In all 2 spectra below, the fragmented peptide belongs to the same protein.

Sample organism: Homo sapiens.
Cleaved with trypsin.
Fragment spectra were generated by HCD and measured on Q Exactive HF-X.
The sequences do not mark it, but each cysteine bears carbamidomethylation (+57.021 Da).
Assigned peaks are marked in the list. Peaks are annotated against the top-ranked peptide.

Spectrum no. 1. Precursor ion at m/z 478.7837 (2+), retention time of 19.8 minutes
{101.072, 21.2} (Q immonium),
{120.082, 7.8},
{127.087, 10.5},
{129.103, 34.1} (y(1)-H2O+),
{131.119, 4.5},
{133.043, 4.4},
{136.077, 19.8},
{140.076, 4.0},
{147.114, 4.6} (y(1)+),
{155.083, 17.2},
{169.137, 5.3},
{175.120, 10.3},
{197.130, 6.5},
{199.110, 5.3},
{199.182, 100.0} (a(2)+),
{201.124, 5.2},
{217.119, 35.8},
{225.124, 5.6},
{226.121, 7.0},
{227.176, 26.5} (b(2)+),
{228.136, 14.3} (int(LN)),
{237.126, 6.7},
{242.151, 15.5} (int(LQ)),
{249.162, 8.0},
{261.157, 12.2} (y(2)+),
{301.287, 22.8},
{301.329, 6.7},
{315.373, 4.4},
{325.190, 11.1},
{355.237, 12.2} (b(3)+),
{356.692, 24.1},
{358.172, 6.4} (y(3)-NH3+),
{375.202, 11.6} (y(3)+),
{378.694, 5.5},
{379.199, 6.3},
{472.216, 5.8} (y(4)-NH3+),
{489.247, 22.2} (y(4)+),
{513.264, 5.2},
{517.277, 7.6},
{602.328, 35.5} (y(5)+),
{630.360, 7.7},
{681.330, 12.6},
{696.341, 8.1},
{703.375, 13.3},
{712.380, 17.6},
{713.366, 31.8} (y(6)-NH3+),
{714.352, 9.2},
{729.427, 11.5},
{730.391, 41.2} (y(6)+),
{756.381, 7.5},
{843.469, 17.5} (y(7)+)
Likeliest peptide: ILQLNNNK, probability 0.99

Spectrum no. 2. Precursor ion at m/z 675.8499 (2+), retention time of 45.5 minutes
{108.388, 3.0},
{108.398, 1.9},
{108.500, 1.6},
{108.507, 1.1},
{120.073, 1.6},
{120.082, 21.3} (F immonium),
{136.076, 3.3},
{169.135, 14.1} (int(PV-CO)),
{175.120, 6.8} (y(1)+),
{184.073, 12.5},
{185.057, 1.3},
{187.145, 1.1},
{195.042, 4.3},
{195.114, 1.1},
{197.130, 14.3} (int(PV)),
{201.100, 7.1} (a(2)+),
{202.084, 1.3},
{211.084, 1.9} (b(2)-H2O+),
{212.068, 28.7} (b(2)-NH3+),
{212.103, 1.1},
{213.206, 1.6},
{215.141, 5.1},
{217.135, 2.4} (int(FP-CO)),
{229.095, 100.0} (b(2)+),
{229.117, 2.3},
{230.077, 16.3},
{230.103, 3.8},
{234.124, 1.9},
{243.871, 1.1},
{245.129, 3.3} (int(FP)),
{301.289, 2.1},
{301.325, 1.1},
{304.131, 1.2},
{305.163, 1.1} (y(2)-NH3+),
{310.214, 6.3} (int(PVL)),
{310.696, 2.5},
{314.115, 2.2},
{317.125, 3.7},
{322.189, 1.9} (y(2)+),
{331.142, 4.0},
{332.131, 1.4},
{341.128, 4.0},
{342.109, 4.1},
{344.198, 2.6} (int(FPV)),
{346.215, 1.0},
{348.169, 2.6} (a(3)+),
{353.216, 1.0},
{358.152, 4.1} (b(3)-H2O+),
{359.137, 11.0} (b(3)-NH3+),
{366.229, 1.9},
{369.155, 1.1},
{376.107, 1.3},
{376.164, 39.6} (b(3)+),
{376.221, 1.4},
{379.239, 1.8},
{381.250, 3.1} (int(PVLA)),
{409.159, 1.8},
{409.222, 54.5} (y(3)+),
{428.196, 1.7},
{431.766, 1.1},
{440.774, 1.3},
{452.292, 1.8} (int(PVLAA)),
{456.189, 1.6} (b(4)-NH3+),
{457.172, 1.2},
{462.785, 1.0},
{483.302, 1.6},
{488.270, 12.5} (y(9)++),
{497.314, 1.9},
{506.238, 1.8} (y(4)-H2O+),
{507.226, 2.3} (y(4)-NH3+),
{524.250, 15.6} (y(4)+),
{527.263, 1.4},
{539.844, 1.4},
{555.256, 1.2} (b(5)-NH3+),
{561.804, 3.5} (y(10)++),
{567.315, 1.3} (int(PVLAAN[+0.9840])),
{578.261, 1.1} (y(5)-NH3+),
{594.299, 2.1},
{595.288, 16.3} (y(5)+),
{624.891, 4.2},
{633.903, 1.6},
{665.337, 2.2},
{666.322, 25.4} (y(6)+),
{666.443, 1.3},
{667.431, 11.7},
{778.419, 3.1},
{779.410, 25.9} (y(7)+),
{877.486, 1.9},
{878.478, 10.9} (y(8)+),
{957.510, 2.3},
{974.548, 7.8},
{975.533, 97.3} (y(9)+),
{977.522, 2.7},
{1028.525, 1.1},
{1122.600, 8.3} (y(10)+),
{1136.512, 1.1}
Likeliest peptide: NNFPVLAAN[+0.9840]SFR, probability 0.99

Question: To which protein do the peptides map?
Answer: Chondroadherin (CHAD, O15335).

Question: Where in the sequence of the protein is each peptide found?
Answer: NNFPVLAANSFR (61-72), ILQLNNNK (151-158).

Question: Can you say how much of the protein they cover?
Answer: They cover 20 of 359 residues (6%).